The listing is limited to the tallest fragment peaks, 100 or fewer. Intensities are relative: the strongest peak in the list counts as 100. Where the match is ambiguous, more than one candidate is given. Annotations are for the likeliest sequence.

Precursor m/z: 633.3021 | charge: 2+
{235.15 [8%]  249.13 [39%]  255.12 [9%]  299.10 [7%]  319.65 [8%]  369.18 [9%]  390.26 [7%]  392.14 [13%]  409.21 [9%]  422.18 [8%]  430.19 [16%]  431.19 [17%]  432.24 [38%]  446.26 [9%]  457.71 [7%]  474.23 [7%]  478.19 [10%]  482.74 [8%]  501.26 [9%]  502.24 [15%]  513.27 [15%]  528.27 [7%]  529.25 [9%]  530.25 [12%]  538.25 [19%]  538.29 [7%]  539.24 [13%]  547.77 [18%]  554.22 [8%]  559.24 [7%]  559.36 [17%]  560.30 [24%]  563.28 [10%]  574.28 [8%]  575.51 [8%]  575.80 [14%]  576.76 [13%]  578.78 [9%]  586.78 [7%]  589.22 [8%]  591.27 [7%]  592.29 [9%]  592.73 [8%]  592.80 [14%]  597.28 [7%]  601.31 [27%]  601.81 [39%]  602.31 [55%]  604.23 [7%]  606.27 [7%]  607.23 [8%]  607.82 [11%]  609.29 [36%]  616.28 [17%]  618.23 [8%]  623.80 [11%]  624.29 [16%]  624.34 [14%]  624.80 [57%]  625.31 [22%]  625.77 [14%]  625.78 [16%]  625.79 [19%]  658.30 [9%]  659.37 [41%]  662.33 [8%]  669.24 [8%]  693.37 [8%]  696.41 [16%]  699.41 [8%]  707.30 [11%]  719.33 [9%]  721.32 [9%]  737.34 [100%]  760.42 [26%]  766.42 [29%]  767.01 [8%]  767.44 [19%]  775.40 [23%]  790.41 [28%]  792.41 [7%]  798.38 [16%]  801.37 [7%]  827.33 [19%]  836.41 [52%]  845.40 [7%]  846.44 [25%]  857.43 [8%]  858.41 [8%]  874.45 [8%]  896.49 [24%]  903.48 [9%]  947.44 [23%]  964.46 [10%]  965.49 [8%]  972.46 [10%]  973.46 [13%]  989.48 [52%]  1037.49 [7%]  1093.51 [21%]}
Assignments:
| m/z | ion |
|---|---|
| 409.21 | y3 +FDK |
| 538.25 | y4 +E |
| 609.29 | y5 +A |
| 737.34 | y6 +Q |
| 369.18 | y6^2 |
| 836.41 | y7 +V |
| 964.46 | y8 +Q |
| 482.74 | y8^2 |
| 430.19 | b4 |
| 529.25 | b5 +V |
| 591.27 | y5-H2O |
| 719.33 | y6-H2O |
| 947.44 | y8-NH3 |
| 474.23 | y8-NH3^2 |
| 501.26 | a5 |
| 624.29 | prec-H2O^2 |
| 624.80 | prec-NH3^2 |
| 392.14 | internal EFD |
Potential peptides:
1. TEAQVQAEFDK - almost certain, 98%
Modifications: none
Chemical formula: C54H84N14O21
Monoisotopic mass: 1264.5935 Da
Precursor mass error: -3.1 ppm
Explained intensity: 25%
Source protein: Glucose-6-phosphate isomerase (pgi, A0AAC9D3M2)
Protein positions: 436-446

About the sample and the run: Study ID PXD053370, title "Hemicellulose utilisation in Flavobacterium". The sample under study is from Flavobacterium sp. F52. Experimental condition: material: whole cells; medium: minimal A medium with glucose. The digesting enzyme was trypsin. The spectra were recorded on Orbitrap Fusion.